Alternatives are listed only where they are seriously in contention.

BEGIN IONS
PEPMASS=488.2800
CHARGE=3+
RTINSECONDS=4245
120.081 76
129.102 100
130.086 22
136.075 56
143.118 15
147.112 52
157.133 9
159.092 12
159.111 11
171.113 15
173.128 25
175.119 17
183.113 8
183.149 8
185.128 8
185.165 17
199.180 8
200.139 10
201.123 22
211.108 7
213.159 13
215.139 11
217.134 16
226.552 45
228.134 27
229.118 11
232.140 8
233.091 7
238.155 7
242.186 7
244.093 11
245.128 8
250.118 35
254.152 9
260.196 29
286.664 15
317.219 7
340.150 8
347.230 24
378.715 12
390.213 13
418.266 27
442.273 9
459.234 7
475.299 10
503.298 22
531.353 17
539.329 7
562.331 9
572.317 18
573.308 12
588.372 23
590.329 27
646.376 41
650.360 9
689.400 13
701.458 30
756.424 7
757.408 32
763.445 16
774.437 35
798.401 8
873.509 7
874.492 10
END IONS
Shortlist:
* KFNISVQDLASLK	0.99
Monoisotopic mass: 1461.8191 Da; Cleavages seen: 10 of 12; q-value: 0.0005; Species: Fervidobacterium pennivorans; Precursor neutral mass: 1461.818 Da; Residues whose order the peaks leave open: K1-N3
Identified fragments:
- y1 +K, 147.112
- y2 +L, 260.196
- y3 +S, 347.230
- y4 +A, 418.266
- y5 +L, 531.353
- y6 +D, 646.376
- y7 +Q, 774.437
- y8 +V, 873.509
- b3 +KFN, 390.213
- b4 +I, 503.298
- b5 +S, 590.329
- b6 +V, 689.400
- y1-H2O, 129.102
- y1-NH3, 130.086
- y2-H2O, 242.186
- y4-NH3++, 201.123
- y7-H2O, 756.424
- y7-NH3, 757.408
- y7-H2O++, 378.715
- b5-H2O, 572.317
- b5-NH3, 573.308
- b5-H2O++, 286.664
- b12-NH3++, 650.360
- a4, 475.299
- a5, 562.331
- internal-LA-CO, 157.133
- internal-LA, 185.128
- internal-NI-CO, 200.139
- internal-NI, 228.134
- internal-DL, 229.118
- internal-QD, 244.093
- imm(F), 120.081

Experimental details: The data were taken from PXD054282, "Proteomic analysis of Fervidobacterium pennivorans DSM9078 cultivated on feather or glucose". The biological source of the sample is Fervidobacterium pennivorans DSM 9078. Sample conditions: strain: DSM 9078; genome: CP003260. Enzyme used for proteolysis: trypsin. Analysis was carried out on Orbitrap Exploris 480.